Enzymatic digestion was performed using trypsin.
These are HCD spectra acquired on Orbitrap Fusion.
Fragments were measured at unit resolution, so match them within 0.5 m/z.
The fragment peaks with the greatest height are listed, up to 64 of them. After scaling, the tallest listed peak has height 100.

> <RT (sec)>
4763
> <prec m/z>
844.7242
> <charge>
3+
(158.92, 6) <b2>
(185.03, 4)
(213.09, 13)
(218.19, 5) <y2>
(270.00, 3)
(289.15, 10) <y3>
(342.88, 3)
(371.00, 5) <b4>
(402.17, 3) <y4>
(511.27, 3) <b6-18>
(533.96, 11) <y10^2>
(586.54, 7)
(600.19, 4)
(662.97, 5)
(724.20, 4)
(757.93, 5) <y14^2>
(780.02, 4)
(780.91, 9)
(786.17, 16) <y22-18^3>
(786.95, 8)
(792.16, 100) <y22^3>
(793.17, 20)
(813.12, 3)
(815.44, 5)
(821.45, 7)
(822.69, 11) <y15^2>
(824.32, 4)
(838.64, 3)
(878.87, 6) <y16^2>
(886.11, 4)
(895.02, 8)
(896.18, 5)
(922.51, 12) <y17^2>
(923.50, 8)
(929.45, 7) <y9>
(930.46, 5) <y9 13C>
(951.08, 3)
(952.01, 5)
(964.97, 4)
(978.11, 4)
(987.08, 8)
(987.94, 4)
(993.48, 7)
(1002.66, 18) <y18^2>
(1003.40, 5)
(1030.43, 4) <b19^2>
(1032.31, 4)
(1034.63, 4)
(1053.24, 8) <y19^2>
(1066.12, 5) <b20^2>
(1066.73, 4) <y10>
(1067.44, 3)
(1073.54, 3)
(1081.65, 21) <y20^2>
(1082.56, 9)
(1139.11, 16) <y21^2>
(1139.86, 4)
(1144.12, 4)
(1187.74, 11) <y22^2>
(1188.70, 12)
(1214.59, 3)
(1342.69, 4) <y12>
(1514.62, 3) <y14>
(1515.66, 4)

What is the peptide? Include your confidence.
ASPDGTC[Carbamidomethyl]SIEGDEFHDIDIAIAAK, very strong

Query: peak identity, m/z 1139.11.
Identity of m/z 1139.11: y21^2 - the last 21 residues (DGTCSIEGDEFHDIDIAIAAK), charge 2+.

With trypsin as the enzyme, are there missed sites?
No, none.